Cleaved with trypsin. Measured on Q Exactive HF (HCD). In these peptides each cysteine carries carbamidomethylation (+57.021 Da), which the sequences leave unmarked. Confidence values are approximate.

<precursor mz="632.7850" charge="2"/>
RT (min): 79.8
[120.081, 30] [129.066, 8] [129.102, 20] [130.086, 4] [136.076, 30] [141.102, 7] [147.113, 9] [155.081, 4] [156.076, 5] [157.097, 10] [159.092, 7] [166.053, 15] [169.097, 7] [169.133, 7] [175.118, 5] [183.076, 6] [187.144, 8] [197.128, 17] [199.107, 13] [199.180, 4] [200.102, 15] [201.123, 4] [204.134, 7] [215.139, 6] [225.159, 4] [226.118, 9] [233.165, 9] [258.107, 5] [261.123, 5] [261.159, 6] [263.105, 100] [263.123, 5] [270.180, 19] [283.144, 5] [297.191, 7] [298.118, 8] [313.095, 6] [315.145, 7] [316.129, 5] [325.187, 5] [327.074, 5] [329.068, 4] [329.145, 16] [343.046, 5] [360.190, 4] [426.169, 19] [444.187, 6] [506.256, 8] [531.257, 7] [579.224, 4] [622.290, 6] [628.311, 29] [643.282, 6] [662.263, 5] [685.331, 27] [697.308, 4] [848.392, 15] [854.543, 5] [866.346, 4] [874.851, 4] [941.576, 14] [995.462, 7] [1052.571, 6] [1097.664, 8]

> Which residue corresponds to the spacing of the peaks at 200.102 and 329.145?
Gap of 129.043 observed, consistent with residue mass 129.043 for glutamate (E).

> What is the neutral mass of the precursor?
Neutral mass: 1263.555 Da; formula: (m/z − 1.00728) × 2.

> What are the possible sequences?
AQEWQPVYPM(+15.99) - 0.99

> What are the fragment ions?
y1 166.053
y2 263.105
y3 426.169
y5 622.290
b2 200.102
b3 329.145
b5 643.282
y2-CH4SO 199.107
b2-NH3 183.076
QPV internal 325.187
PVY internal 360.190
QEW internal 444.187
Y immonium 136.076
W immonium 159.092

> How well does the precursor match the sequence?
Calc. m/z 632.7870, error -3.1 ppm.

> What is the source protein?
Tyrosine-protein kinase JAK1 (JAK1, P23458), residues 561 to 570.

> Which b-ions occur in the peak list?
b2, b3 and b5.